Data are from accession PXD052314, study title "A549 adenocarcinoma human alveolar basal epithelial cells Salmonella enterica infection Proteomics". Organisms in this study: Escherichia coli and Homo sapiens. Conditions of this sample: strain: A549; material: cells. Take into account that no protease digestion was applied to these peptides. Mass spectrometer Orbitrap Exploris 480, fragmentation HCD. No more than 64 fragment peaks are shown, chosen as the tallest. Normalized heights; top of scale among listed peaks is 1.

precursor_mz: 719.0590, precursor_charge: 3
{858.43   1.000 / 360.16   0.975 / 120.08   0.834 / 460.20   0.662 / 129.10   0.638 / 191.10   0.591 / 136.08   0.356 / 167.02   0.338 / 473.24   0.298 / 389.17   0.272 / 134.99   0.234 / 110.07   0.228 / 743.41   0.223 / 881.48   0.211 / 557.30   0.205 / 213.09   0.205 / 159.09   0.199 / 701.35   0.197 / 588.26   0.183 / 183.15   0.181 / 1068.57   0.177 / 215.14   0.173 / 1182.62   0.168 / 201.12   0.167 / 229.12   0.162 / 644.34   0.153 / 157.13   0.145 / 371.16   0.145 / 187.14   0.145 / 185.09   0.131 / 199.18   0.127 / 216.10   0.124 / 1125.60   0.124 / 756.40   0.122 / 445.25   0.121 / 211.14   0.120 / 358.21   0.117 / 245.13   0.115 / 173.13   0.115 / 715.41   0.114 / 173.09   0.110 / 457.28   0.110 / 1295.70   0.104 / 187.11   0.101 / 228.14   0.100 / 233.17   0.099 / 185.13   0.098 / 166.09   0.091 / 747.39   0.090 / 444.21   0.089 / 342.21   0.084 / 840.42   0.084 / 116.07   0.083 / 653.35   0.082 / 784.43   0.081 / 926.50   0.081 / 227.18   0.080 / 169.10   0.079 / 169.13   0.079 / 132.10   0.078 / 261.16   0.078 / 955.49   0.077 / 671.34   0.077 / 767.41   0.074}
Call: GRTLESVDPLGGLNTIDILTA (99%)
Elemental formula: C93H159N25O33
Error: +0.9 ppm
Share of listed intensity explained: 28%
Bond coverage: 11 of 20
Protein: Dynamin-1-like protein (DNM1L, O00429)
Location: 375-395
Order taken from the database: G1-E5, N14-I18, T20-A21
Identified fragments: 173.09 [y2-H2O], 191.10 [y2], 228.14 [internal LGG], 342.21 [internal IDI], 444.21 [internal NTID], 557.30 [b5], 644.34 [b6], 715.41 [a7], 743.41 [b7], 747.39 [b15-NH3++], 840.42 [b8-H2O], 858.43 [b8], 926.50 [b18++], 955.49 [b9], 1068.57 [b10], 1125.60 [b11], 1182.62 [b12], 1295.70 [b13]